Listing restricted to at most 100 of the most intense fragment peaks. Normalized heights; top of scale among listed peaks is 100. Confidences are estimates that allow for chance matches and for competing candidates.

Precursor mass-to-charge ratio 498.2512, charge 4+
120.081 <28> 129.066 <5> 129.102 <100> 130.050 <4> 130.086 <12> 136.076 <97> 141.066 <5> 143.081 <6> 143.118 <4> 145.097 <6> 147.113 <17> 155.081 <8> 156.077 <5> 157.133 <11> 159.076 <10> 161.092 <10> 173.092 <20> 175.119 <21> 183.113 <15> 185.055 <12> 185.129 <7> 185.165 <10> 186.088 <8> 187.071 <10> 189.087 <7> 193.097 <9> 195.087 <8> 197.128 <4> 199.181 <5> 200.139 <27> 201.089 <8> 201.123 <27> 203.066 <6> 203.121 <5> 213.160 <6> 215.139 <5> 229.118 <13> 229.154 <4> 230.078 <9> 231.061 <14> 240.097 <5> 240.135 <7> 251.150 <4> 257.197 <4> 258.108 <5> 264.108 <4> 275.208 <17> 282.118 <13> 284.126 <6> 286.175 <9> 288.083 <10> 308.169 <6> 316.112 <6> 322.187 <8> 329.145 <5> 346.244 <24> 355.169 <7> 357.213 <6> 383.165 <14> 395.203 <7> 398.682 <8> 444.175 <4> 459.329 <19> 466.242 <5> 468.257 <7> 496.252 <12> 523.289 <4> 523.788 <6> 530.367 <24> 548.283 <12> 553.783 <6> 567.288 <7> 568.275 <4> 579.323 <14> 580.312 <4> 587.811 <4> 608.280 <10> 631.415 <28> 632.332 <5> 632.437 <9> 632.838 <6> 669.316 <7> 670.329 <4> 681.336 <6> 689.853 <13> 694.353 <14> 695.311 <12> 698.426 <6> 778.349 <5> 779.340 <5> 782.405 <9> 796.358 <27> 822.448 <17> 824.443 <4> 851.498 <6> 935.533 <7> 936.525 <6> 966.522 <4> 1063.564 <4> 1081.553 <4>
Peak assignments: 129.10 y1-H2O; 130.09 y1-NH3; 136.08 Imm-Y; 147.11 y1; 161.09 a2; 189.09 b2; 257.20 y2-H2O; 264.11 int SGH-H2O; 275.21 y2; 282.12 int SGH; 286.18 int TAI; 288.08 int DDG; 308.17 int GHL; 322.19 int HLA; 346.24 y3; 355.17 a4; 357.21 int TAIA; 383.17 b4; 395.20 int SGHL; 398.68 b8++; 459.33 y4; 468.26 a5; 496.25 b5; 530.37 y5; 567.29 b6; 631.42 y6; 681.34 b7; 778.35 b8-H2O; 796.36 b8; 851.50 y8; 966.52 y9; 1081.55 y10
Best hit: TSGHLANDLDDGYTAIAKK (firm, 99%)
PTMs: none; Formula: C85H136N24O31; Mass error: -2.3 ppm; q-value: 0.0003; Observed mass: 1988.976 Da; Stretches of unproven order: T1-S2, G3-H4, G12-Y13

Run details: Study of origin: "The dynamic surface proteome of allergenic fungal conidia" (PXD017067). Live conidia washed in ammonium bicarbonate, shaved with trypsin for 5 min, filtered and dried; secreted proteins purified by C4 SPE and digested. Nano-RSLC C18 reversed-phase, Q Exactive Plus/HF, positive mode, Top10 DDA with HCD. Sample conditions: organism: Alternaria alternata; material: resting conidia. Cleavage enzyme: trypsin.